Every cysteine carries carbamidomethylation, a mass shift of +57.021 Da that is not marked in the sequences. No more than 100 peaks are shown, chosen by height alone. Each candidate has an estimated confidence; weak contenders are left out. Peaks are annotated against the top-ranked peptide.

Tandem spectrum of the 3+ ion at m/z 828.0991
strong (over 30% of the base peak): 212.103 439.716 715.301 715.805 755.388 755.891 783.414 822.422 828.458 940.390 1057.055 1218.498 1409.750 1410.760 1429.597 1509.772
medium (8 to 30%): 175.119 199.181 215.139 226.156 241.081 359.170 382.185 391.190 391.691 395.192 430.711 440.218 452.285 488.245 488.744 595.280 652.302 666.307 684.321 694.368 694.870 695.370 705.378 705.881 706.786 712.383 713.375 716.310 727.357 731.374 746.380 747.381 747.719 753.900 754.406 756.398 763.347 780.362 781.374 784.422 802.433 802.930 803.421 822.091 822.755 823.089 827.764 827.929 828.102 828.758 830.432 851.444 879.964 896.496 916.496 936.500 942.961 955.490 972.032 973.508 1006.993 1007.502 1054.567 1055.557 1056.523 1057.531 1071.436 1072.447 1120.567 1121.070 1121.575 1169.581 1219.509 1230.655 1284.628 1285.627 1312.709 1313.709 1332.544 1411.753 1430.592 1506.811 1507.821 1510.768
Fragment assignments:
  175.119 y1 +R
  712.383 y6
  783.414 y7 +A
  896.496 y8 +L
  1054.567 y10 +GT
  1169.581 y11 +D
  1284.628 y12 +D
  1509.772 y14 +PK
  755.388 y14²⁺
  1006.993 y18²⁺
  1056.523 y19²⁺ +V
  1120.567 y20²⁺ +K
  747.381 y20³⁺
  430.711 b7²⁺
  973.508 b8 +I
  694.368 y6-H2O
  746.380 y14-H2O²⁺
  802.930 y15-H2O²⁺
  803.421 y15-NH3²⁺
  452.285 b4-H2O
  955.490 b8-H2O
  215.139 a2
  822.091 prec-H2O³⁺
  695.370 y6-H2O iso1
  747.719 y20³⁺ iso1
  755.891 y14²⁺ iso1
  756.398 y14²⁺ iso2
  784.422 y7 iso1
  822.422 prec-H2O³⁺ iso1
  822.755 prec-H2O³⁺ iso2
  823.089 prec-H2O³⁺ iso3
  1007.502 y18²⁺ iso1
  1121.070 y20²⁺ iso1
  1121.575 y20²⁺ iso2
  1285.627 y12 iso1
  1510.768 y14 iso1
Possible identities:
#1 EIKVECTIPKDDGTLASFVGFR	very likely, 90%
Chemical formula: C110H176N28O35S
Calculated monoisotopic mass: 2481.2574 Da
Precursor mass error: +7.3 ppm
Share of listed intensity explained: 33%
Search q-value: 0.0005
Observed mass: 2481.275 Da
Order not fixed by the main ion series: E1-I2, E5-T7, P9-K10, G13-T14, S17-F21

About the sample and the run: The digest was prepared with trypsin. MS used: Q Exactive HF.